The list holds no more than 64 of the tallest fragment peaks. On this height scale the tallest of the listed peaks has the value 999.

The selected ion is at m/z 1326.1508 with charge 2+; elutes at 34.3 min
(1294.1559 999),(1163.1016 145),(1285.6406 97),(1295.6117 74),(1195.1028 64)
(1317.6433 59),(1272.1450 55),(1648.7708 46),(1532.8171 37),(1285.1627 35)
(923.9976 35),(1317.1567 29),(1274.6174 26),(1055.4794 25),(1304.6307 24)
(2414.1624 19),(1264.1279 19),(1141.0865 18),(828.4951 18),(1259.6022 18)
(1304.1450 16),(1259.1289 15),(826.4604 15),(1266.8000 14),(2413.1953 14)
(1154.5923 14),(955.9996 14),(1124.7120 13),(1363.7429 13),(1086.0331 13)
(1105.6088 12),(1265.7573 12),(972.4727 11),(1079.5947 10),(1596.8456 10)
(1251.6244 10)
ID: FDTTFESARPTQTH(+57.02)M(+15.99)ALVQLER (very low)
Neutral mass: 2650.287 Da
Matched peaks: 1294.1559: parent-CH4SO++, 1163.1016: y20-CH4SO++, 1195.1028: y20++, 1317.6433: parent-NH3++, 1532.8171: y13-CH4SO, 923.9976: y16-CH4SO++, 1317.1567: parent-H2O++, 1055.4794: b9, 828.4951: y7, 2413.1953: b21-CH4SO, 955.9996: y16++, 1105.6088: y9-CH4SO

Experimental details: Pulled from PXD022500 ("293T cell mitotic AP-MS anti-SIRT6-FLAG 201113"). Origin (species): Homo sapiens. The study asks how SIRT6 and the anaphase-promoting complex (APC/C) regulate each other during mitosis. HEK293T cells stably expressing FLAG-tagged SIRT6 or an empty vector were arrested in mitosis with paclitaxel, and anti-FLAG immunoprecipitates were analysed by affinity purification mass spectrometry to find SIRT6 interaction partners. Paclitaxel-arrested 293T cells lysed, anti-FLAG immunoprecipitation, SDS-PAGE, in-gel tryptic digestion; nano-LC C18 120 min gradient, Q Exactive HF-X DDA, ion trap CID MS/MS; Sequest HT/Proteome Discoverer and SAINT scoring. The sample: strain: HEK293T; material: cells; treatment: paclitaxel (mitotic arrest); time: mitosis; medium: DMEM with 10% fetal bovine serum; extract: anti-FLAG immunoprecipitation, in-gel digest. Enzyme used for proteolysis: trypsin. Fragmentation mode: HCD.